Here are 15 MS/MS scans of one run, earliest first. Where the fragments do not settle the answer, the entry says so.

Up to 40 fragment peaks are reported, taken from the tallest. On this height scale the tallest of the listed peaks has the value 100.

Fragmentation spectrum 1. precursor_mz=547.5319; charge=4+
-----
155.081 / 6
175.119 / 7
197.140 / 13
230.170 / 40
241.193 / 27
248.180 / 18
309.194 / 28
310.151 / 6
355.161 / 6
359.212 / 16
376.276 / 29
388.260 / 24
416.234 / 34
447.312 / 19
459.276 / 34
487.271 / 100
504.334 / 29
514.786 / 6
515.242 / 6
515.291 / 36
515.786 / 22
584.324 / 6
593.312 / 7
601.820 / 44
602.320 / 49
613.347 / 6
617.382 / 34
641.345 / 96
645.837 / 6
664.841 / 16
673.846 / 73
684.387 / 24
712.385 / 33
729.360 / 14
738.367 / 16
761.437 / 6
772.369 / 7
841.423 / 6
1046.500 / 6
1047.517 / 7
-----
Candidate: [TMT6plex]-EGAPGAEGSP[Oxidation]GRDGSP[Oxidation]GAK[TMT6plex]
Match confidence: moderate, 70%
Assigned peaks: 487.271 = b3, 641.345 = b5, 673.846 = y12++, 602.320 = y10++ isotope, 601.820 = y10++, 230.170 = tag ion, 416.234 = b2, 617.382 = y4, 459.276 = a3, 712.385 = b6, 376.276 = y1, 504.334 = y3, 309.194 = y4++, 684.387 = a6, 447.312 = y2, 738.367 = y13++, 359.212 = b1, 664.841 = y12-H2O++, 729.360 = y13-H2O++, 593.312 = y10-NH3++, 841.423 = b7, 613.347 = a5, 155.081 = int(PG), 355.161 = int(PGAE), 761.437 = y6, 584.324 = b4

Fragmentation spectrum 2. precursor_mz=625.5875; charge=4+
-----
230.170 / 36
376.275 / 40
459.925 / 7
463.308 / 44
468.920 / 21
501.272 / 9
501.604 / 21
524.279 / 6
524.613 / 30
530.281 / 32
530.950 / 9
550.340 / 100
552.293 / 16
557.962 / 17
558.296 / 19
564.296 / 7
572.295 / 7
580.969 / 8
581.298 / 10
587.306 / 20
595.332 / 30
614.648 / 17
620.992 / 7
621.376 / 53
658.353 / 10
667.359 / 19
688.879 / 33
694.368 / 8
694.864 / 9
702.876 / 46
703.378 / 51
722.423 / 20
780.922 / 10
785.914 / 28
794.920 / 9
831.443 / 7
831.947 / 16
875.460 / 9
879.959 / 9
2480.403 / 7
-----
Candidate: [TMT6plex]-K[TMT6plex]EDRSDGSAPSTSTASSK[TMT6plex] isolated at M+1
Match confidence: very strong, 99%
Assigned peaks: 550.340 = y3, 621.376 = y4, 703.378 = b9++ isotope, 702.876 = b9++, 463.308 = y2, 376.275 = y1, 230.170 = tag ion, 530.281 = b11+++, 595.332 = b6++, 785.914 = b11-H2O++, 501.604 = b10+++ isotope, 468.920 = b9+++, 722.423 = y5, 667.359 = b8++, 658.353 = b8-H2O++, 694.864 = b9-NH3++ isotope, 794.920 = b11++, 879.959 = b13-H2O++, 501.272 = b10+++, 694.368 = b9-NH3++

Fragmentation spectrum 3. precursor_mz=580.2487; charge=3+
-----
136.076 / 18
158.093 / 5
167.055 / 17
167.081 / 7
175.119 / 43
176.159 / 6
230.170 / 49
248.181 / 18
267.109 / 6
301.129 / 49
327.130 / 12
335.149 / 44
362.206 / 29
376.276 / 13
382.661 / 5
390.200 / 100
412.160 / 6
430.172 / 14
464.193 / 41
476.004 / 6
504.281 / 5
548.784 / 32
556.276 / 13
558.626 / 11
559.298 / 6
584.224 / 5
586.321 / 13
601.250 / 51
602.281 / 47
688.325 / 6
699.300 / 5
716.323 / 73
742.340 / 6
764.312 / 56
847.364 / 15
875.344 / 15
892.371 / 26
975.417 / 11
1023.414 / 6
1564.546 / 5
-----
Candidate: [TMT6plex]-C[Carbamidomethyl]PN[Deamidated]NMQYHEC[Carbamidomethyl]R
Match confidence: strong, 95%
Assigned peaks: 390.200 = b1, 716.323 = b4, 764.312 = y5, 601.250 = y4, 301.129 = y4++, 230.170 = tag ion, 602.281 = b3, 335.149 = y2, 175.119 = y1, 464.193 = y3, 362.206 = a1, 892.371 = y6, 136.076 = Imm-Y, 875.344 = y6-NH3, 847.364 = b5, 430.172 = int(YHE), 327.130 = int(PN[Deamidated]N), 975.417 = b6, 267.109 = int(HE), 688.325 = a4, 412.160 = int(YHE-H2O), 1023.414 = y7, 699.300 = b4-NH3, 584.224 = y4-NH3, 158.093 = y1-NH3, 382.661 = y5++

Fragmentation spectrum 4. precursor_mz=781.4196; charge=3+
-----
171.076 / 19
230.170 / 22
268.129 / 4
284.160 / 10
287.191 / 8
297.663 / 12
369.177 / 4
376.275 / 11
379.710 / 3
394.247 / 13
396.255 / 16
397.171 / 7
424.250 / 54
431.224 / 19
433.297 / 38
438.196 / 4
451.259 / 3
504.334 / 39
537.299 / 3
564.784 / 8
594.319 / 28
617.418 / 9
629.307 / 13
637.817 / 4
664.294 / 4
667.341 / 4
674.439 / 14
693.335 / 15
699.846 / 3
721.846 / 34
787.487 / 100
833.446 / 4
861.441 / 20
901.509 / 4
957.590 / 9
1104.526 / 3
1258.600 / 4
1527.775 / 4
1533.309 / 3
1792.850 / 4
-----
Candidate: [TMT6plex]-GHP[Oxidation]GPP[Oxidation]GPP[Oxidation]GEQGLP[Oxidation]GLAGK[TMT6plex]
Match confidence: moderate, 65%
Assigned peaks: 787.487 = y6, 424.250 = b2, 504.334 = y3, 433.297 = y2, 721.846 = b13++, 594.319 = b4, 230.170 = tag ion, 861.441 = b7, 431.224 = b7++, 171.076 = int(P[Oxidation]G), 396.255 = a2, 693.335 = b12++, 674.439 = y5, 394.247 = y6++, 629.307 = b11++, 297.663 = b4++, 376.275 = y1, 284.160 = int(GLP[Oxidation]), 617.418 = y4, 957.590 = y8, 287.191 = b1, 564.784 = b10++, 397.171 = int(PP[Oxidation]GE), 438.196 = int(P[Oxidation]GPP[Oxidation]G), 268.129 = int(P[Oxidation]GP), 833.446 = a7, 537.299 = b3

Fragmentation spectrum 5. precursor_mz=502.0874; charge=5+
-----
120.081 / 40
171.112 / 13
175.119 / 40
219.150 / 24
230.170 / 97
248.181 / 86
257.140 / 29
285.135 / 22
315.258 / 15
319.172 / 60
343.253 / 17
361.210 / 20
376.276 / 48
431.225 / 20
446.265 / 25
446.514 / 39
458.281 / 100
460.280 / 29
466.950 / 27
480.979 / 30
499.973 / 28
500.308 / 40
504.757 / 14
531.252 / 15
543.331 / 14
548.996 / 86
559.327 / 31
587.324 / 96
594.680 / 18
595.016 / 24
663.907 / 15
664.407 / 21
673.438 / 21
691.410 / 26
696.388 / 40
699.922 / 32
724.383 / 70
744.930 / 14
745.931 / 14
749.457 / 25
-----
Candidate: [TMT6plex]-IDEHHFVAVALRK[TMT6plex]PDGSR isolated at M+1
Match confidence: very strong, 99%
Assigned peaks: 458.281 = b2, 230.170 = tag ion, 587.324 = b3, 548.996 = y13+++, 724.383 = b4, 319.172 = y3, 696.388 = a4, 175.119 = y1, 500.308 = y12+++ isotope, 120.081 = Imm-F, 699.922 = y11++, 559.327 = a3, 257.140 = int(HF-CO), 499.973 = y12+++, 466.950 = y11+++, 691.410 = b14+++, 749.457 = y12++, 595.016 = y14+++ isotope, 285.135 = int(HF), 664.407 = y10++, 431.225 = b5++, 594.680 = y14+++, 343.253 = b1, 315.258 = a1, 531.252 = y5, 504.757 = b6++, 171.112 = int(VA)

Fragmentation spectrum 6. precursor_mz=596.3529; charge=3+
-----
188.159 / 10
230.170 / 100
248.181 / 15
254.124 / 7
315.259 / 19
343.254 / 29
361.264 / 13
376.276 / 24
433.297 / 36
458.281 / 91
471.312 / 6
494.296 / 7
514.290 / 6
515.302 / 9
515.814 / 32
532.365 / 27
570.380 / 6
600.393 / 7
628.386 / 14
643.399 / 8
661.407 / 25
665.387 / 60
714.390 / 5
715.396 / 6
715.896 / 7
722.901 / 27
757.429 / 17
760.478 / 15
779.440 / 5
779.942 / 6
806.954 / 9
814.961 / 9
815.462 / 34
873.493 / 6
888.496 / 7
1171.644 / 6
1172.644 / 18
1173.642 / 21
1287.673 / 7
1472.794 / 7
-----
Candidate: [TMT6plex]-LN[Deamidated]GLENRVEVGK[TMT6plex]
Match confidence: very strong, 99%
Assigned peaks: 230.170 = tag ion, 458.281 = b2, 665.387 = y10++, 433.297 = y2, 515.814 = y7++, 343.254 = b1, 722.901 = y11++, 532.365 = y3, 661.407 = y4, 376.276 = y1, 315.259 = a1, 757.429 = b5, 760.478 = y5, 628.386 = b4, 515.302 = b3, 643.399 = y4-H2O, 600.393 = a4, 514.290 = b7++, 714.390 = y11-NH3++

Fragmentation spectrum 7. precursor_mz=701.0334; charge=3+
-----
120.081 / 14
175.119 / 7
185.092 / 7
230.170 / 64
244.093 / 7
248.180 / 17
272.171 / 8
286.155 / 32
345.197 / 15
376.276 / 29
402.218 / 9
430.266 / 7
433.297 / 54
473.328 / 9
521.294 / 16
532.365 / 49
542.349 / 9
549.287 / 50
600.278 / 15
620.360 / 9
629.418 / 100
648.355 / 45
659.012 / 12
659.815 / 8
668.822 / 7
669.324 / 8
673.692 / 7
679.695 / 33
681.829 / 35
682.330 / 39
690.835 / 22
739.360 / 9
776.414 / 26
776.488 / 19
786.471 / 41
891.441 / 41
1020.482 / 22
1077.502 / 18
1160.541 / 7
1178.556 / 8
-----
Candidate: [TMT6plex]-DGFVQDEGTM[Oxidation]FPVGK[TMT6plex]
Match confidence: strong, 90%
Assigned peaks: 629.418 = y4, 230.170 = tag ion, 433.297 = y2, 549.287 = b3, 532.365 = y3, 648.355 = b4, 891.441 = b6, 679.695 = parent-CH4SO+++, 376.276 = y1, 776.414 = b5, 1020.482 = b7, 776.488 = y5, 1077.502 = b8, 521.294 = a3, 345.197 = b1, 120.081 = Imm-F, 620.360 = a4, 402.218 = b2, 1178.556 = b9, 1160.541 = b9-H2O, 244.093 = int(QD)

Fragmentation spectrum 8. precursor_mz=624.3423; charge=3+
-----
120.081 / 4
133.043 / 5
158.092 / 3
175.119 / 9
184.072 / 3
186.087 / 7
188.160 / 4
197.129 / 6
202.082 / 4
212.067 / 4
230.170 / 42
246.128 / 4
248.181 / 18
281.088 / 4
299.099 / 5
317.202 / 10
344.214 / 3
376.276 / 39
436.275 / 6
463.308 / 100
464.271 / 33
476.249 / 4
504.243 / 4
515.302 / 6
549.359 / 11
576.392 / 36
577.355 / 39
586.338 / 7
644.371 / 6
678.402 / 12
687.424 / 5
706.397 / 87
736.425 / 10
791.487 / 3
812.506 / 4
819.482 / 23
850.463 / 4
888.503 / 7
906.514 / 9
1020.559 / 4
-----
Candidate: [TMT6plex]-SFIEISNNC[Carbamidomethyl]LSK[TMT6plex] isolated at M+1
Match confidence: very strong, 99%
Assigned peaks: 463.308 = y2, 706.397 = b4, 230.170 = tag ion, 376.276 = y1, 577.355 = b3, 576.392 = y3, 464.271 = b2, 819.482 = b5, 678.402 = a4, 549.359 = a3, 736.425 = y4, 317.202 = b1, 906.514 = b6, 888.503 = b6-H2O, 436.275 = a2, 133.043 = Imm-C(cam), 120.081 = Imm-F, 202.082 = int(SN), 1020.559 = b7, 850.463 = y5, 791.487 = a5, 184.072 = int(SN-H2O)

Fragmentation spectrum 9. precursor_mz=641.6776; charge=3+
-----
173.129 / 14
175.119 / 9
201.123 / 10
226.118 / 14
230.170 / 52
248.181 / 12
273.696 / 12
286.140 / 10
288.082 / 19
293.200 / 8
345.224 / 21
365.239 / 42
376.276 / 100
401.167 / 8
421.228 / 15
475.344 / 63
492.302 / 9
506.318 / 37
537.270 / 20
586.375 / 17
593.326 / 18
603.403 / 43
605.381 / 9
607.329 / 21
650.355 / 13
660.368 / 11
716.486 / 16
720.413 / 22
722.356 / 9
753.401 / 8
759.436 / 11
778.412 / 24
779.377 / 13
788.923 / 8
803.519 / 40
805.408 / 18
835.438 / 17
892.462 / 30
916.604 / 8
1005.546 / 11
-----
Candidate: [TMT6plex]-FC[Carbamidomethyl]IQPQLPDGC[Carbamidomethyl]K[TMT6plex] isolated at M+2
Match confidence: very strong, 99%
Assigned peaks: 376.276 = y1, 230.170 = tag ion, 778.412 = b4, 537.270 = b2, 593.326 = y3, 805.408 = y5, 650.355 = b3

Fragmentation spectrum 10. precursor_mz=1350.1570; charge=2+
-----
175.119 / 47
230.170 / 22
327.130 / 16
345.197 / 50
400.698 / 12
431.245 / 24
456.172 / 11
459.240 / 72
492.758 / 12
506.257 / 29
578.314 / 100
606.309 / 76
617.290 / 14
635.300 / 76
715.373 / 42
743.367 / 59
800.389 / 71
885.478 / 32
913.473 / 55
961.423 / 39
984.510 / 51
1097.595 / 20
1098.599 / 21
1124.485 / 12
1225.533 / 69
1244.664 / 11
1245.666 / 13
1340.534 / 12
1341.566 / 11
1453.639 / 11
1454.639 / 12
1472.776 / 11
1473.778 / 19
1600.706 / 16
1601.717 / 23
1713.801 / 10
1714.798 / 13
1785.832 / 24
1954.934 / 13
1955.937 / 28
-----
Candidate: [TMT6plex]-DNFHGLAIFLDTYPNDETTER isolated at M+2
Match confidence: very strong, 99%
Assigned peaks: 578.314 = a3, 635.300 = y5, 606.309 = b3, 459.240 = b2, 800.389 = b5, 1225.533 = y10, 743.367 = b4, 913.473 = b6, 984.510 = b7, 345.197 = b1, 175.119 = y1, 715.373 = a4, 961.423 = y8, 885.478 = a6, 506.257 = y4, 1955.937 = y17 isotope, 431.245 = a2, 1601.717 = y13 isotope, 230.170 = tag ion, 1098.599 = b8 isotope, 1097.595 = b8, 1473.778 = b11 isotope, 1600.706 = y13, 327.130 = int(PND), 617.290 = y5-H2O, 1245.666 = b9 isotope, 1954.934 = y17, 1714.798 = y14 isotope, 1454.639 = y12 isotope, 1124.485 = y9, 1472.776 = b11, 456.172 = int(PNDE), 1244.664 = b9, 1453.639 = y12, 1713.801 = y14

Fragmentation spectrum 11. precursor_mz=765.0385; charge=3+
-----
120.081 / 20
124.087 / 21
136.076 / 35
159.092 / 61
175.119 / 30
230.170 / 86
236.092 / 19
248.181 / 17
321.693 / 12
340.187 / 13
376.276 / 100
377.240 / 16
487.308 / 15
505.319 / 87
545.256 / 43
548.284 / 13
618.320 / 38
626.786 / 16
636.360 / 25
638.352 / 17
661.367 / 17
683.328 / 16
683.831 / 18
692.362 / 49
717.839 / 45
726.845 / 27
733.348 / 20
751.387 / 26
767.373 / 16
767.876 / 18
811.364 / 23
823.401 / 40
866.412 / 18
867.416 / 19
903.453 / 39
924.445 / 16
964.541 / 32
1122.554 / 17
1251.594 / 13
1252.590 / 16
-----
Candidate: [TMT6plex]-FWEMIGEEHGIDLAGSDR isolated at M+2
Match confidence: very strong, 99%
Assigned peaks: 230.170 = tag ion, 159.092 = Imm-W, 692.362 = b3, 823.401 = b4, 903.453 = y9, 618.320 = y6, 175.119 = y1, 733.348 = y7, 120.081 = Imm-F, 1122.554 = b7, 377.240 = b1, 1252.590 = b8 isotope, 1251.594 = b8

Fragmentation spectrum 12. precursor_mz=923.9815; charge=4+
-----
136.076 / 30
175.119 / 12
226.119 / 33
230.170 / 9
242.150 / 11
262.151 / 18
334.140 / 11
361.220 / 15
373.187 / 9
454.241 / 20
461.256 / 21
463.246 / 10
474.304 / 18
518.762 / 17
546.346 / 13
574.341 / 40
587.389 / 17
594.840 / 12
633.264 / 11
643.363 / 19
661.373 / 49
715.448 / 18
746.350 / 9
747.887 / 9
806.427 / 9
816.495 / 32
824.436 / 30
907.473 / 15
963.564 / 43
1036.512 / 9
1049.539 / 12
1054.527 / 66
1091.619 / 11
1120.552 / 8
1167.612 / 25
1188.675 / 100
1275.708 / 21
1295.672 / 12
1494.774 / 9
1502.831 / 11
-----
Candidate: [TMT6plex]-SGSISYTELQQALSQM[Oxidation]GYNLSPQFTQLLVSR isolated at M+1
Match confidence: very strong, 98%
Assigned peaks: 1188.675 = y10, 1054.527 = b8, 661.373 = b5, 963.564 = y8, 574.341 = b4, 226.119 = int(PQ), 816.495 = y7, 824.436 = b6, 136.076 = Imm-Y, 1167.612 = b9, 1275.708 = y11, 461.256 = b3, 643.363 = b5-H2O, 262.151 = y2, 474.304 = y4, 715.448 = y6, 587.389 = y5, 907.473 = b7-H2O, 361.220 = y3, 546.346 = a4, 1295.672 = b10, 175.119 = y1, 594.840 = y10++, 242.150 = int(LQ), 1502.831 = y13, 1091.619 = y9, 806.427 = b6-H2O, 1036.512 = b8-H2O, 373.187 = int(PQF), 230.170 = tag ion, 1494.774 = b12

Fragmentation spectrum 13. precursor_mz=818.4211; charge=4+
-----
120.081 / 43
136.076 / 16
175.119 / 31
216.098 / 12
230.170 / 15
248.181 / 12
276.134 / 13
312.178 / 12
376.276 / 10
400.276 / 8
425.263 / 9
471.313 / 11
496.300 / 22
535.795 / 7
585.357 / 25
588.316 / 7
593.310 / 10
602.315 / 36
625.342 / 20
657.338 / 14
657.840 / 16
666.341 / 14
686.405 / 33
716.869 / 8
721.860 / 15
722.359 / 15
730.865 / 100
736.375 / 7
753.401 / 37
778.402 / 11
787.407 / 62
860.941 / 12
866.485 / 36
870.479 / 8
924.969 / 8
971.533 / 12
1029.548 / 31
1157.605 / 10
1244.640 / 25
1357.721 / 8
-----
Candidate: [TMT6plex]-VAANTPSM[Oxidation]YSQELFQLSQYLQEALHR isolated at M+1
Match confidence: strong, 95%
Assigned peaks: 120.081 = Imm-F, 753.401 = y6, 866.485 = y7, 686.405 = b5, 1029.548 = y8, 175.119 = y1, 585.357 = b4, 1244.640 = y10, 496.300 = y4, 625.342 = y5, 136.076 = Imm-Y, 230.170 = tag ion, 276.134 = int(FQ), 312.178 = y2, 216.098 = int(NT), 471.313 = b3, 1157.605 = y9, 425.263 = y3, 400.276 = b2, 1357.721 = y11, 736.375 = y6-NH3

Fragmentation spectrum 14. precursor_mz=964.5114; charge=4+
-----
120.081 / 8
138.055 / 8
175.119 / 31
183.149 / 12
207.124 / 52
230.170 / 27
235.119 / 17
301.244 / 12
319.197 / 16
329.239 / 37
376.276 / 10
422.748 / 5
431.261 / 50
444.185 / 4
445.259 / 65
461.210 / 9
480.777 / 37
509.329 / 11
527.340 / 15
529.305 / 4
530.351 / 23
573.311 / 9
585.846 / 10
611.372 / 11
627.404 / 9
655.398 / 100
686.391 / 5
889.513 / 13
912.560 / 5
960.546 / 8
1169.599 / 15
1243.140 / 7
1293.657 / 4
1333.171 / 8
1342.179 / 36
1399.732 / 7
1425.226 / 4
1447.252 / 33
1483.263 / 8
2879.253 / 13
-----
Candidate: [TMT6plex]-VPTQPHAPIPTFGQTIQTTVDRGLLFFAENGDR isolated at M+2
Match confidence: strong, 90%
Assigned peaks: 655.398 = b4, 445.259 = b6++, 207.124 = int(PH-CO), 480.777 = b7++, 329.239 = b1, 1342.179 = y24++, 1447.252 = y26++, 175.119 = y1, 230.170 = tag ion, 235.119 = int(PH), 527.340 = b3, 1169.599 = y21++, 889.513 = b6, 301.244 = a1, 509.329 = b3-H2O, 585.846 = b9++, 627.404 = a4, 461.210 = y4, 960.546 = b7, 120.081 = Imm-F, 1333.171 = y24-H2O++, 1243.140 = y22++, 1293.657 = y23++, 529.305 = b8++, 444.185 = y4-NH3

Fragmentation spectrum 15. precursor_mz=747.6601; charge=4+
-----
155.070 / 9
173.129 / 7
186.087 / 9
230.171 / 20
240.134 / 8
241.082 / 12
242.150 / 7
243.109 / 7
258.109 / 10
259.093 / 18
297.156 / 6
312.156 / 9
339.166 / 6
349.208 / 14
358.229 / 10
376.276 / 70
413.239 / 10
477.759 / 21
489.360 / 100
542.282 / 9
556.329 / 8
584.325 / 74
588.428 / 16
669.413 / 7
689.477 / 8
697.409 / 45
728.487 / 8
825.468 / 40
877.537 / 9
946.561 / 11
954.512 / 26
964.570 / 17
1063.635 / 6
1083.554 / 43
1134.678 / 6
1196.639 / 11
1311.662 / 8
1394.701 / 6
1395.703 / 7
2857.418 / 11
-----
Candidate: [TMT6plex]-AGPELQEELDTVGQGVAVSMGTVLK[TMT6plex] isolated at M+1
Match confidence: very strong, 99%
Assigned peaks: 489.360 = y2, 584.325 = b4, 376.276 = y1, 697.409 = b5, 1083.554 = b8, 825.468 = b6, 954.512 = b7, 230.171 = tag ion, 259.093 = int(EE), 964.570 = y7, 588.428 = y3, 241.082 = int(EE-H2O), 1196.639 = b9, 946.561 = y7-H2O, 258.109 = int(QE), 358.229 = b2, 186.087 = int(GQ), 877.537 = y6, 689.477 = y4, 556.329 = a4, 1311.662 = b10, 728.487 = y5-H2O, 669.413 = a5, 242.150 = int(LQ), 243.109 = int(GQG), 1395.703 = b11-H2O isotope, 1134.678 = y9, 1063.635 = y8, 1394.701 = b11-H2O

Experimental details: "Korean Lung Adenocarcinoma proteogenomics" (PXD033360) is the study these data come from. Taxon: Homo sapiens. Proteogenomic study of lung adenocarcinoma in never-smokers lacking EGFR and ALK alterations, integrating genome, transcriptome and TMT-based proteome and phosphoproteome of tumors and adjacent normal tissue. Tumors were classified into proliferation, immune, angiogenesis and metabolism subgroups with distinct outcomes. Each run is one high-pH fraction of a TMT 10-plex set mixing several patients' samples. The sample: material: lung tissue; clinical group: never-smoker lung adenocarcinoma without EGFR or ALK alteration; extract: tryptic peptides, high-pH reversed-phase fraction, global proteome; fraction: 14. The peptides come from proteins digested with trypsin. Instrument and fragmentation method: Q Exactive, HCD.